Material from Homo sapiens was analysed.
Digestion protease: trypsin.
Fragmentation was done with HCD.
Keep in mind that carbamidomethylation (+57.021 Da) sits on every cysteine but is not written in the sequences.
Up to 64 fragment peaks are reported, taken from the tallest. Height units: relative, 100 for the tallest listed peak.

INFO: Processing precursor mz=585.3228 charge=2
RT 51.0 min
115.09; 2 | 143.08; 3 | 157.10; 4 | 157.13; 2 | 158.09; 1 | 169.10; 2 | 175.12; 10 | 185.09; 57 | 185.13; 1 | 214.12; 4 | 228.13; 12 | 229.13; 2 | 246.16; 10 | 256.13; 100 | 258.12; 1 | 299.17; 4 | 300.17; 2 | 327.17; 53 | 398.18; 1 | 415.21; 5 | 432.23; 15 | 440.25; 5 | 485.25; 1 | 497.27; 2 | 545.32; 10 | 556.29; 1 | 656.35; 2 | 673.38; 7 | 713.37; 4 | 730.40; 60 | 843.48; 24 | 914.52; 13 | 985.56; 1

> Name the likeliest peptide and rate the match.
[+42.0106]-AAAALGQIWAR 99%

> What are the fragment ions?
256.13 b3
730.40 y6
185.09 b2
327.17 b4
843.48 y7
432.23 y3
914.52 y8
228.13 a3
175.12 y1
246.16 y2
545.32 y4
673.38 y5
440.25 b5
415.21 y3-NH3
214.12 int AAA
299.17 a4
157.10 a2
713.37 y6-NH3
143.08 int AA
300.17 int IW
157.13 int AL-CO
497.27 b6
229.13 y2-NH3
115.09 int AA-CO
656.35 y5-NH3
185.13 int AL
158.09 y1-NH3
485.25 int GQIW
985.56 y9
258.12 int WA

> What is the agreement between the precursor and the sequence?
Calculation gives m/z 585.3249, hence an error of -3.6 ppm.

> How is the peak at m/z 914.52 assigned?
The identity of the m/z 914.52 peak is y8: the last 8 residues (ALGQIWAR), charge 1+.

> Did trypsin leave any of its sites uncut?
It has none.

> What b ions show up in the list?
b2, b3, b4, b5 and b6.